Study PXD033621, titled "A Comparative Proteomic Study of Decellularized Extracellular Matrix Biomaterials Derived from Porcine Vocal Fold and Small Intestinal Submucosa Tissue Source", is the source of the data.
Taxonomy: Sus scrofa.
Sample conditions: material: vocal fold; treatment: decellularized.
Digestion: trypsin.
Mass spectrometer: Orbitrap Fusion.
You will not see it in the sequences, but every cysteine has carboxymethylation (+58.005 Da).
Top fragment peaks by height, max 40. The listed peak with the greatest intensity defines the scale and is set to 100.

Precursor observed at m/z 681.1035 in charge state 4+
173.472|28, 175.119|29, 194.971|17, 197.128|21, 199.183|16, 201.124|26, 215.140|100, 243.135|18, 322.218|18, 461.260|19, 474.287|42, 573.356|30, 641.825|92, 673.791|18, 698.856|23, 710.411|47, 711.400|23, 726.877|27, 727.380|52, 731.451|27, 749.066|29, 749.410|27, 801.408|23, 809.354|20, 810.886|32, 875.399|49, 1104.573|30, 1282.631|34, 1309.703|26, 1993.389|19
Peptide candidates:
1. ELFSPLHALNFGIGGDNTQHVLWR: 0.90
Mods: none
Molecular formula: C125H185N35O34
Error: +0.9 ppm
Cleavages seen: 8 of 23
Neutral mass: 2720.385 Da
Residues whose order the peaks leave open: E1-L2, F3-S4, P5-F11, G12-I13, G14-Q19, L22-W23
Assignments: {"175.12": "y1", "215.14": "a2", "243.14": "b2", "461.26": "y7-18^2+", "474.29": "y3", "573.36": "y4", "641.83": "y11^2+", "710.41": "y5", "726.88": "y13^2+", "749.07": "y20^3+", "1282.63": "y11"}